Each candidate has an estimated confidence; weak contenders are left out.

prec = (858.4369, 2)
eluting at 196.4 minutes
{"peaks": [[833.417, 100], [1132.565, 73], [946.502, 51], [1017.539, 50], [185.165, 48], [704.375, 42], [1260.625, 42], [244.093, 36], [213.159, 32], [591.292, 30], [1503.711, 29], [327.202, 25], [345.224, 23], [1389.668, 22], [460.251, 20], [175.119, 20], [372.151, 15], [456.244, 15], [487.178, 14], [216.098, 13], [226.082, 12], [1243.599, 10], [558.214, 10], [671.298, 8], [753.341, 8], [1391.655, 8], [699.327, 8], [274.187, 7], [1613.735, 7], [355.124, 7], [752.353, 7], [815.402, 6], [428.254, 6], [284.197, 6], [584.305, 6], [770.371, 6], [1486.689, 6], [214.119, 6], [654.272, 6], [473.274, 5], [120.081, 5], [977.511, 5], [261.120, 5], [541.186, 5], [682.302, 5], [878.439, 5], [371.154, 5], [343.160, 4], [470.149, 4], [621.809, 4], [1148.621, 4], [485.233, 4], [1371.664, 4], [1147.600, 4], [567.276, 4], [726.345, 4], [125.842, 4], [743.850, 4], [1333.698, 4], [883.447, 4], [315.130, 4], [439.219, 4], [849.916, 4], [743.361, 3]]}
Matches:
- LVNEQDAIEVMDALR [confident, 99%]
Modifications: none
Precursor error: +1.9 ppm
Peak labels:
  833.417 y7
  1132.565 y10
  946.502 y8
  1017.539 y9
  185.165 a2
  704.375 y6
  1260.625 y11
  244.093 NE internal
  213.159 b2
  1503.711 y13
  327.202 b3
  1389.668 y12
  175.119 y1
  372.151 NEQ internal
  456.244 b4
  487.178 NEQD internal
  216.098 NE-CO internal
  226.082 NE-H2O internal
  1243.599 y11-NH3
  753.341 b7-NH3
  699.327 b6
  752.353 y13^2+
  815.402 y7-H2O
  428.254 a4
  584.305 b5
  770.371 b7
  1486.689 y13-NH3
  214.119 VN internal
  682.302 b6-NH3
  343.160 VNE internal
  621.809 y11-H2O^2+
  1371.664 y12-H2O
  567.276 b5-NH3
  743.850 y13-NH3^2+
  883.447 b8
  315.130 QDA internal
  439.219 b4-NH3
  849.916 precursor-NH3^2+

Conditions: Digestion was done with trypsin. How were the spectra acquired? On Q Exactive, using HCD.